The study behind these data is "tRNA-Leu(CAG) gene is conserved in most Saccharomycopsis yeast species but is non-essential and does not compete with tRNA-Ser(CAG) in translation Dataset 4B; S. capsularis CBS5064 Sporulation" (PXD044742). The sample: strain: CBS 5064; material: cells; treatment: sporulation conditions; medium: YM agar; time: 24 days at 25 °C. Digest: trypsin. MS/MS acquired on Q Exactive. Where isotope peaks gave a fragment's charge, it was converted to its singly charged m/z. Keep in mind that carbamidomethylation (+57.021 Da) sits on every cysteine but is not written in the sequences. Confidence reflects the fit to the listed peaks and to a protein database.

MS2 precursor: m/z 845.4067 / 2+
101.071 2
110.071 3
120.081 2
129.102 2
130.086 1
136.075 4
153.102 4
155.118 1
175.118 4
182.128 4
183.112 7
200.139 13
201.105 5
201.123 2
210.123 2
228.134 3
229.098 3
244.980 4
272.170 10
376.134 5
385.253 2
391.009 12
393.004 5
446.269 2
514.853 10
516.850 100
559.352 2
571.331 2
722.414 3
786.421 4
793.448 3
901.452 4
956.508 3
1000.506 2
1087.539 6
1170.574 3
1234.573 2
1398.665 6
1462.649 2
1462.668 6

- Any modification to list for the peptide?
  Yes, the peptide bears oxidation on M5.

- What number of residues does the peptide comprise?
  Peptide length = 14 residues.

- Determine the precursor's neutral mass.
  Neutral mass: 1688.799 Da; formula: (m/z − 1.00728) × 2.

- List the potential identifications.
    QVPMM(ox)SVDNTWLPR 95%

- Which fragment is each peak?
  a1 = 101.07 | y1 = 175.12 | a2 = 200.14 | b2-H2O = 210.12 | b2 = 228.13 | y2 = 272.17 | PMM(ox) internal = 376.13 | y3 = 385.25 | y4 = 571.33 | y6 = 786.42 | y7 = 901.45 | y8 = 1000.51 | y9 = 1087.54 | y10 = 1234.57 | y12 = 1462.67

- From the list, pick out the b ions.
  b2.